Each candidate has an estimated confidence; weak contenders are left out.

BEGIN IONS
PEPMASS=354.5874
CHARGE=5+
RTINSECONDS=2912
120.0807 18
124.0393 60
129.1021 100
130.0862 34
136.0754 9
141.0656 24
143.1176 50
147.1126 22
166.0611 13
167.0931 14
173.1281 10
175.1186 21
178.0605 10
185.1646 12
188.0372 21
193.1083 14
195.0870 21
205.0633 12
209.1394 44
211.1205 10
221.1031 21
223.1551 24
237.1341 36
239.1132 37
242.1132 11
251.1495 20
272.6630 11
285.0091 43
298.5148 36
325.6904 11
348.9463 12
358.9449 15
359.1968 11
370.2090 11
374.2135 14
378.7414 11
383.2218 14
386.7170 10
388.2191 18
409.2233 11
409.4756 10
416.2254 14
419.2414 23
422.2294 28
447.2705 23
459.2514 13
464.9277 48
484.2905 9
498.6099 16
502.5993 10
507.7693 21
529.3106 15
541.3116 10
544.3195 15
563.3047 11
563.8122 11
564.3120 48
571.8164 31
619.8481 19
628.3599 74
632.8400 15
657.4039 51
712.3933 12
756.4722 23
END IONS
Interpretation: AGM(ox)THIVRDLDRPGSK
Reliability: 0.98
Modified residues: oxidation on M3 | Molecular formula: C73H125N25O24S | Theoretical neutral mass: 1767.9050 Da | Error: -2.5 ppm | Precursor neutral mass: 1767.901 Da
Matched peaks: y_1 (147.1126) | y_4 (388.2191) | y_5 (544.3195) | y_5 2+ (272.6630) | y_7 2+ (386.7170) | y_10 2+ (571.8164) | y_11 2+ (628.3599) | y_11 3+ (419.2414) | y_12 3+ (464.9277) | y_13 3+ (498.6099) | y_1-H2O (129.1021) | y_1-NH3 (130.0862) | y_4-H2O (370.2090) | y_10-NH3 2+ (563.3047) | y_11-NH3 2+ (619.8481) | int PGS (242.1132) | int IVRD (484.2905)

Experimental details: Proteins were cut into peptides with trypsin. Precursors were fragmented using HCD; instrument: Q Exactive.